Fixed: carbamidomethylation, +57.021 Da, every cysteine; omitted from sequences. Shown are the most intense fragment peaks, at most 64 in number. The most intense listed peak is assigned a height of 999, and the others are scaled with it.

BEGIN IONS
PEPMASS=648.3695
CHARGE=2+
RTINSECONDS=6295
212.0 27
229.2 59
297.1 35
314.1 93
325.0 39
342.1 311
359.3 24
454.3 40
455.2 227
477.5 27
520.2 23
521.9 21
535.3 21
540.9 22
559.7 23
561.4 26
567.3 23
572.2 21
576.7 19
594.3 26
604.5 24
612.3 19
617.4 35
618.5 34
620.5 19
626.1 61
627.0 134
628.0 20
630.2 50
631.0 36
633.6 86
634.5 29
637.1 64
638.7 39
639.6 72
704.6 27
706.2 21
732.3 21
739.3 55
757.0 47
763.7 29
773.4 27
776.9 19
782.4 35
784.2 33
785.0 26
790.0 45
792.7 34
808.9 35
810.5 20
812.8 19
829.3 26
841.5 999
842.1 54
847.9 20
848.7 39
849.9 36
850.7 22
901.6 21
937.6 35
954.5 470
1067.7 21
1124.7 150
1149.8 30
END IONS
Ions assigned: y3 at 359.3, y8 at 841.5, y9 at 954.5, y10 at 1067.7, y11 at 1124.7, b2 at 229.2, b3 at 342.1, b4 at 455.2, b2-NH3 at 212.0, b3-NH3 at 325.0, b5-NH3 at 535.3, a3 at 314.1
Sequences that fit:
  (+43.01)-QGILPDNGVVLK, 90%
Mods: carbamylation on the N-terminus; Mass error: -0.0 ppm; From protein: Phosphoglucomutase (pgcA, P18159); Neutral mass: 1294.724 Da; Residues whose order the peaks leave open: P5-V9, V10-K12

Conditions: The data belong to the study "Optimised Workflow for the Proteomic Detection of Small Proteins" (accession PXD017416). Material from Bacillus subtilis subsp. subtilis str. 168 was analysed. Experimental condition: strain: 168 trp+; material: cells; extract: Lys-C digest; method: LTQ Orbitrap Elite, CID. Which fragmentation method? CID. Fragments were measured at unit resolution, so match them within 0.5 m/z.